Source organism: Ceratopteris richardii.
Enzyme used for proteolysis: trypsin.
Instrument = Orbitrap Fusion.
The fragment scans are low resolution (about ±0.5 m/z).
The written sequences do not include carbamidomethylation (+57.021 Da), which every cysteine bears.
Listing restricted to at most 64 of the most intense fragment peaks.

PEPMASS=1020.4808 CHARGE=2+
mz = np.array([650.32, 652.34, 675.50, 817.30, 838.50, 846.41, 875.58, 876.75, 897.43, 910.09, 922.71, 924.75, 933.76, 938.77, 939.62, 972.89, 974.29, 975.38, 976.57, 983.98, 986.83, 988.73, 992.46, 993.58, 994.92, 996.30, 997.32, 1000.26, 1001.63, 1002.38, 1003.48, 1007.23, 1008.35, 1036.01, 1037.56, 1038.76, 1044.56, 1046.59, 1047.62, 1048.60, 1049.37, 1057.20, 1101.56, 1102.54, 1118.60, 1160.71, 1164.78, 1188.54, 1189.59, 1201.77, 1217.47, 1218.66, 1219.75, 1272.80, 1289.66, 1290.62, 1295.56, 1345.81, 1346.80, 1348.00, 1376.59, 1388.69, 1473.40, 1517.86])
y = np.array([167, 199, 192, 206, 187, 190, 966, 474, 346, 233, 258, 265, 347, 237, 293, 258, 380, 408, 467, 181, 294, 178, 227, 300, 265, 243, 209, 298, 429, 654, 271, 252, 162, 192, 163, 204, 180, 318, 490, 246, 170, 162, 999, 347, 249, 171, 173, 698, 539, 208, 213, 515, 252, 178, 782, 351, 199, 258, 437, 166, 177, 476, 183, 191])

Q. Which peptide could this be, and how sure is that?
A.
#1 FFVEEVTSGFEETDLYK [99%]

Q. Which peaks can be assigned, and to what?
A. 652.34 = b5; 897.43 = y7; 939.62 = b8; 1044.56 = y8; 1101.56 = y9; 1102.54 = y9 isotope; 1188.54 = y10; 1189.59 = y10 isotope; 1289.66 = y11; 1290.62 = y11 isotope; 1388.69 = y12; 1517.86 = y13

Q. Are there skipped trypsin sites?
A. None.

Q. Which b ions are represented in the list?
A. b5 and b8.

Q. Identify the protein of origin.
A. Sucrose-phosphate synthase (KP509_18G044300, A0A8T2SQR9), residues 81 to 97.